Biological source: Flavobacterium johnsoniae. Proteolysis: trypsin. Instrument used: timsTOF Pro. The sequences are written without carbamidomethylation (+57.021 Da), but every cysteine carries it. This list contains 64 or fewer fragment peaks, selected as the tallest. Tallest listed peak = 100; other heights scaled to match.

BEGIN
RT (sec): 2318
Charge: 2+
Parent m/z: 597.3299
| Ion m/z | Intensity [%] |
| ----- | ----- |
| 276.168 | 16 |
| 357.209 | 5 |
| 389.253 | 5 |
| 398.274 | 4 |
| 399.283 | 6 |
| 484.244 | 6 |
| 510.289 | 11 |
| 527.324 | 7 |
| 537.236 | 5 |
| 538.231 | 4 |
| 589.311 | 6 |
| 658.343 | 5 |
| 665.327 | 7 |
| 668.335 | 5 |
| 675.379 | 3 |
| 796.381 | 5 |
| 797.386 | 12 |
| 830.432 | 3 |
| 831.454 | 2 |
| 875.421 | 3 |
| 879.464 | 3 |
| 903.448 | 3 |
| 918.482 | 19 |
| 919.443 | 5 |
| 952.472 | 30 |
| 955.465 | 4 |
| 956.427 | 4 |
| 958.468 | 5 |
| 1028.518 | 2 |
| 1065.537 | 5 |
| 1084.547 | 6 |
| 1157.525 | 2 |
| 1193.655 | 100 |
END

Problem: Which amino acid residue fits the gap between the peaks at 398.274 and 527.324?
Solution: The residue mass of glutamate (E) is 129.043, which matches the gap of 129.050.

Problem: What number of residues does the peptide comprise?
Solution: It contains 10 residues.

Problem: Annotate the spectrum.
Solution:
y2	276.168
y6	796.381
y8	952.472
y9	1065.537
b4	398.274
b5	527.324
b8	918.482
y4-NH3	537.236
b5-NH3	510.289
precursor	1193.655

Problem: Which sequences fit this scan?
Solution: KLGVELYDTR
ID confidence: 99%
Other contenders: none close